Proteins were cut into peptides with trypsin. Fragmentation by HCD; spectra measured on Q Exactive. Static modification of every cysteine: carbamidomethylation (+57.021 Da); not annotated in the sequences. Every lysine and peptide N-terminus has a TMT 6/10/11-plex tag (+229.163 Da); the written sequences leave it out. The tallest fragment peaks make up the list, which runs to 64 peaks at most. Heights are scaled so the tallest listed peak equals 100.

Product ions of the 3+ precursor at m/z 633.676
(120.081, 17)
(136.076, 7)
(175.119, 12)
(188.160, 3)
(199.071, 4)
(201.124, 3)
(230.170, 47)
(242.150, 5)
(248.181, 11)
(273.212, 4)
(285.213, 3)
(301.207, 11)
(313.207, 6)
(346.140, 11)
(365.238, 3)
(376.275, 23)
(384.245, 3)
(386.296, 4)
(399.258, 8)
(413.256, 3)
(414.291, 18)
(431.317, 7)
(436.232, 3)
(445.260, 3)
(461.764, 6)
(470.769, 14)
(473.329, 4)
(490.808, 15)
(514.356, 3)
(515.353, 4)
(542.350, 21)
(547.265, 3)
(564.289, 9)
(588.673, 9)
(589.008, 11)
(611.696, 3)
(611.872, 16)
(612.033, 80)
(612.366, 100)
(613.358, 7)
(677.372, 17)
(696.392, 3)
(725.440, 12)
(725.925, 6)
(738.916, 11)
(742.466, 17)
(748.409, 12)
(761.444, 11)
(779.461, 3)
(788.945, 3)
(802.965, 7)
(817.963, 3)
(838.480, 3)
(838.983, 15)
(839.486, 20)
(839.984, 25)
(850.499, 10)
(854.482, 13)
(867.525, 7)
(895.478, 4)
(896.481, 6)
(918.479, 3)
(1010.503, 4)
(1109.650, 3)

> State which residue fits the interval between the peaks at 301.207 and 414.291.
Difference 113.084, in line with leucine or isoleucine (L/I) (residue mass 113.084).

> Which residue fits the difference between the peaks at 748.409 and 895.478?
Observed difference: 147.069. Matching residue: phenylalanine (F). Residue mass: 147.068.

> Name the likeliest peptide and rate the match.
ALQVM(ox)TDFAIQFNR
Estimated probability: 0.90

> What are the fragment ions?
Imm-F	120.081
y1+	175.119
cleaved tag	230.170
a1+	273.212
b1+	301.207
a2+	386.296
b2+	414.291
y3+	436.232
a3+	514.356
b3+	542.350
y4-NH3+	547.265
y4+	564.289
y5+	677.372
y6+	748.409
y7+	895.478
y8+	1010.503